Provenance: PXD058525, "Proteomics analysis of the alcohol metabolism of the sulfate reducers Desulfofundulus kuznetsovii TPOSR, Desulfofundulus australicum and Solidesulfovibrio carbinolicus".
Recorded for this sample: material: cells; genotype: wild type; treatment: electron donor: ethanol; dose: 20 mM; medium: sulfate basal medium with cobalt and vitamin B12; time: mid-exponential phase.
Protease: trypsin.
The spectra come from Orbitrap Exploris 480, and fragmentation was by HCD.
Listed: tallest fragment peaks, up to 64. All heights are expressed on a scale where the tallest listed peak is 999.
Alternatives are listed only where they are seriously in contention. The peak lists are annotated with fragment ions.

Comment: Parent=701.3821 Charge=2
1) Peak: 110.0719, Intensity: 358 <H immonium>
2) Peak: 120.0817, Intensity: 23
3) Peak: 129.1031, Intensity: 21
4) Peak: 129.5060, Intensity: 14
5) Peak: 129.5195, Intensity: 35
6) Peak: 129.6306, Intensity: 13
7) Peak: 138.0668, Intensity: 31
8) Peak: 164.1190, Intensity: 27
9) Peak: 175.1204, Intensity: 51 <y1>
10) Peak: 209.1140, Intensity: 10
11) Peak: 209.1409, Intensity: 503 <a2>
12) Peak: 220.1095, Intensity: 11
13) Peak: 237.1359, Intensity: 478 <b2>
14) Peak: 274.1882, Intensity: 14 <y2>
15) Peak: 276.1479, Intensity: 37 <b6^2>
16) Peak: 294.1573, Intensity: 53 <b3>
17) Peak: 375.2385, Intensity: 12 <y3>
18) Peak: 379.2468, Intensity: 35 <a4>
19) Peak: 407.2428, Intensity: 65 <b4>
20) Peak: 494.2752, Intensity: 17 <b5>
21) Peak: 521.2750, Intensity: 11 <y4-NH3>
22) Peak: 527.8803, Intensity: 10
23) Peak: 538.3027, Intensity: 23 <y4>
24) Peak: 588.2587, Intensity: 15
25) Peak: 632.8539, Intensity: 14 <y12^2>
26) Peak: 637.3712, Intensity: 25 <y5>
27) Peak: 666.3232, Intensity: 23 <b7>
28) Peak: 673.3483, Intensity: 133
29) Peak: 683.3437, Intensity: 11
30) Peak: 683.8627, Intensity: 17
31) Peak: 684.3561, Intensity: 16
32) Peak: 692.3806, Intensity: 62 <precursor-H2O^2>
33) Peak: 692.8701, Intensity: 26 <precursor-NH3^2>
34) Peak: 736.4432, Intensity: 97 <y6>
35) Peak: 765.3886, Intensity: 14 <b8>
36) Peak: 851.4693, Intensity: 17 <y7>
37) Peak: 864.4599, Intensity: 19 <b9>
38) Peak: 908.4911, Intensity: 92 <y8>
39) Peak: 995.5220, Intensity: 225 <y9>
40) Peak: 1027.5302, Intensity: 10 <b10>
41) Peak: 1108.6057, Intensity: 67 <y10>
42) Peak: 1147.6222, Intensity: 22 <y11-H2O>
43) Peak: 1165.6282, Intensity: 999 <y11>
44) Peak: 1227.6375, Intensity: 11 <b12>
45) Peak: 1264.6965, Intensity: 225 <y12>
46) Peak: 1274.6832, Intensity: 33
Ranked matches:
  HVGLSGDVVYTVR (prob. 0.99)
Calculated mass: 1400.7412 Da | Bonds covered: 12 of 12 | Source protein: Dissimilatory-type sulfite reductase subunit beta (dsrB, A0A4P6HUH6) | Residues: 54-66 | Observed mass: 1400.750 Da